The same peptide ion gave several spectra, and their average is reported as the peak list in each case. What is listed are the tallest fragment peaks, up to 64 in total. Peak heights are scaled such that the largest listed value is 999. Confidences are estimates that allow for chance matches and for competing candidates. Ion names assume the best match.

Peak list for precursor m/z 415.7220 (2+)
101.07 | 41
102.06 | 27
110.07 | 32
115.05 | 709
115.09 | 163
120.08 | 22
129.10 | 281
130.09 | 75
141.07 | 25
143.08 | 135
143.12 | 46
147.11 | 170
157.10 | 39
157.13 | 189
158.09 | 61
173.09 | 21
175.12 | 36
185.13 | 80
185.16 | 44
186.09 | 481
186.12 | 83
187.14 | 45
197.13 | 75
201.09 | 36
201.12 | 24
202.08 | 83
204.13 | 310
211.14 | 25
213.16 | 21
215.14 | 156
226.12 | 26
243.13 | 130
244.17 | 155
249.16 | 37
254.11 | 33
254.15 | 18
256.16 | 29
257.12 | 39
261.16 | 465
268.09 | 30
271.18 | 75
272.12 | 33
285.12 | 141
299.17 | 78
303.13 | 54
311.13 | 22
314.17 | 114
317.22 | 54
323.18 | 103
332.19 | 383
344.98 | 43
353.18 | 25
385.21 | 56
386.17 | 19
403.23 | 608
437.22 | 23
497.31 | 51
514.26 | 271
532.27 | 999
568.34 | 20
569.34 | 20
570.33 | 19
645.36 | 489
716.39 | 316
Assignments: y_1 +K = 147.11 | y_2 +G = 204.13 | y_3 +G = 261.16 | y_4 +A = 332.19 | y_5 +A = 403.23 | y_6 +E = 532.27 | y_7 +I = 645.36 | y_7(2+) = 323.18 | y_8 +A = 716.39 | b_1 +(carb)-A = 115.05 | b_2 +A = 186.09 | b_3 +I = 299.17 | y_1-18 = 129.10 | y_1-17 = 130.09 | y_2-18 = 186.12 | y_6-18 = 514.26 | a_2 = 158.09 | a_3 = 271.18 | AA-28 internal = 115.09 | AA internal = 143.08 | AI-28 internal = 157.13 | EA-28 internal = 173.09 | AI internal = 185.13 | EA internal = 201.09 | IE-28 internal = 215.14 | IE internal = 243.13 | EAA-18 internal = 254.11 | AAGG internal = 257.12 | EAA internal = 272.12 | AIE internal = 314.17 | AIEA internal = 385.21 | imm E = 102.06
Plausible peptides:
1) (carb)-AAIEAAGGK [0.99]
Molecular formula: C34H59N11O13
Intensity explained: 84%
Cleavages seen: 8 of 8
Source protein: Large ribosomal subunit protein uL15 (rplO, P02413)
Position in protein: 133-141
Organism: Escherichia coli

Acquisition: The biological material was derived from Escherichia coli. Acquired with HCD fragmentation.